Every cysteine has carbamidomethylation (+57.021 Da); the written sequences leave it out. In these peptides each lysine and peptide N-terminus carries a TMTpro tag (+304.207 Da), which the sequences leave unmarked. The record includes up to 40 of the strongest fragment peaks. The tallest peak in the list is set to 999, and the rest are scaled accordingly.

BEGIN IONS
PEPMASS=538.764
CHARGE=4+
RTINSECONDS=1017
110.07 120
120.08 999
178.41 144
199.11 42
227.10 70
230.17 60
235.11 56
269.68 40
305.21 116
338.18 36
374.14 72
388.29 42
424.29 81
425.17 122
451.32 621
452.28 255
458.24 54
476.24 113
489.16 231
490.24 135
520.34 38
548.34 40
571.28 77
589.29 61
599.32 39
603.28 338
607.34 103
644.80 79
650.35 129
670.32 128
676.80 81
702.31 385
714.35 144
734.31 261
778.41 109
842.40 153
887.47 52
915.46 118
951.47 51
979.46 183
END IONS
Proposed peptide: FM(ox)DQHPEM(ox)DFSK (confidence 0.99)
Modifications: oxidation on M2 and oxidation on M8 | Formula: C82[13C]14H144N18[15N]4O29S2 | Monoisotopic mass: 2151.0262 Da | Intensity explained: 75% | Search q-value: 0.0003 | Protein: Nuclear migration protein nudC (NUDC, Q9Y266) | Neutral mass: 2151.027 Da | Order taken from the database: P6-E7
Fragment assignments:
- 451.32: y1
- 269.68: y2++
- 452.28: b1
- 599.32: b2
- 714.35: b3
- 842.40: b4
- 979.46: b5
- 490.24: b5++
- 603.28: b7++
- 676.80: b8++
- 734.31: b9++
- 520.34: y2-H2O
- 650.35: b3-CH4SO
- 778.41: b4-CH4SO
- 915.46: b5-CH4SO
- 424.29: a1
- 951.47: a5
- 199.11: int(PE-CO)
- 227.10: int(PE)
- 235.11: int(FS)
- 374.14: int(PEM(ox))
- 489.16: int(PEM(ox)D)
- 110.07: imm. H
- 120.08: imm. F
- 305.21: cleaved tag

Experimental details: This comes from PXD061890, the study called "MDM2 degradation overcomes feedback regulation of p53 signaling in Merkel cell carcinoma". The origin of the sample is Homo sapiens. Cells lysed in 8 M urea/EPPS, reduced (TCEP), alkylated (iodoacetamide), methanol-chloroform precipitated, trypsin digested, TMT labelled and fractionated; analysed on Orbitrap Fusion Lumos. Proteins were digested with trypsin. Instrument: Orbitrap Fusion Lumos (fragmentation by HCD).